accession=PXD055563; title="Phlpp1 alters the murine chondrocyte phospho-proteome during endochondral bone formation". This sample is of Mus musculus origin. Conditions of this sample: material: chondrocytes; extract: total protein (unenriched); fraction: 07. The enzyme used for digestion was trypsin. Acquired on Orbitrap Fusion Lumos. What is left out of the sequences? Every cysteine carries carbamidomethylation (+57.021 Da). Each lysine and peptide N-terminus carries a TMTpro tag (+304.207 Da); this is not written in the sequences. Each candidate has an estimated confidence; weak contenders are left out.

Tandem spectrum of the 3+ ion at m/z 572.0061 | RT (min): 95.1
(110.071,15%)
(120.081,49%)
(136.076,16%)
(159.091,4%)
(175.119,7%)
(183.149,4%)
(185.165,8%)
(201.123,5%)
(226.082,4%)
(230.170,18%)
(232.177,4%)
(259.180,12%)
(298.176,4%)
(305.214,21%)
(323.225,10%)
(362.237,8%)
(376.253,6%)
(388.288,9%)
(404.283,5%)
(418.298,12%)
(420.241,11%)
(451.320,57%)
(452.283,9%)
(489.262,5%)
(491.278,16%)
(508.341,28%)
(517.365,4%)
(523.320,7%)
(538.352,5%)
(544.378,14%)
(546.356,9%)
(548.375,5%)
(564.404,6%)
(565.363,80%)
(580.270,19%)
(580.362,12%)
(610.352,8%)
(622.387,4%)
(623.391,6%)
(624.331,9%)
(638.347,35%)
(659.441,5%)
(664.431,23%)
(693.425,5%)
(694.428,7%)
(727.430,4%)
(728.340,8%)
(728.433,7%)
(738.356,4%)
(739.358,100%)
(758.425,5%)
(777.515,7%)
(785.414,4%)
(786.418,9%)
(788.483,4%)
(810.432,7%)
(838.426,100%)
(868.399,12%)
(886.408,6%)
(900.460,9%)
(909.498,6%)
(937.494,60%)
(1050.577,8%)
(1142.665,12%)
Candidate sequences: {"FGDDVVLVGGK": "99%"}
Formula: C66[13C]14H130N14[15N]4O22
Precursor error: +0.4 ppm
Explained intensity: 57%
Backbone bonds with an ion: 9 of 10
Source protein: Eukaryotic translation initiation factor 2-alpha kinase 3 (Eif2ak3, Q9Z2B5)
Location: 184-194
Order not shown by the fragments: G2-D3
Identified fragments: b5 at 838.426, b4 at 739.358, y3 at 565.363, b6 at 937.494, y1 at 451.320, Imm-F at 120.081, y2 at 508.341, y4 at 664.431, tag ion at 305.214, b1 at 452.283, b3 at 624.331, b7 at 1050.577, a5 at 810.432, y5 at 777.515, a6 at 909.498